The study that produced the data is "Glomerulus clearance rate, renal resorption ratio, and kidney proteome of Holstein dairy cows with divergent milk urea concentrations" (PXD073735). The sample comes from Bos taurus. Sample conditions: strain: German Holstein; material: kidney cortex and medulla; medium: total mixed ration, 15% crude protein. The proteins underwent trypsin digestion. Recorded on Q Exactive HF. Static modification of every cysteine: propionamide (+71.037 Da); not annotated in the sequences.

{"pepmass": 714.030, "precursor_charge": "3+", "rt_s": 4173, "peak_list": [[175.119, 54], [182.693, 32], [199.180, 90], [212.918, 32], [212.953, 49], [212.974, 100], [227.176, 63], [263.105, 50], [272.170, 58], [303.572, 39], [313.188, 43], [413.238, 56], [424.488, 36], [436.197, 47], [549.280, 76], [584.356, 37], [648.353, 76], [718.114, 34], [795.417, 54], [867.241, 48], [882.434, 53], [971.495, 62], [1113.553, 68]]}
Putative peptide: LIADLQPNTEYSFVLM[Oxidation]NR [0.90]
Formula: C95H150N24O30S; Theoretical neutral mass: 2139.0670 Da; Matched intensity: 45%; Bond coverage: 8 of 17; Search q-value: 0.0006; Protein match: Receptor-type tyrosine-protein phosphatase F (PTPRF, A7MBJ4); Measured neutral mass: 2139.068 Da
Fragment annotation:
ion	m/z
y1	175.119
a2	199.180
b2	227.176
b4	413.238
y3	436.197
y4	549.280
y5	648.353
y6	795.417
y7	882.434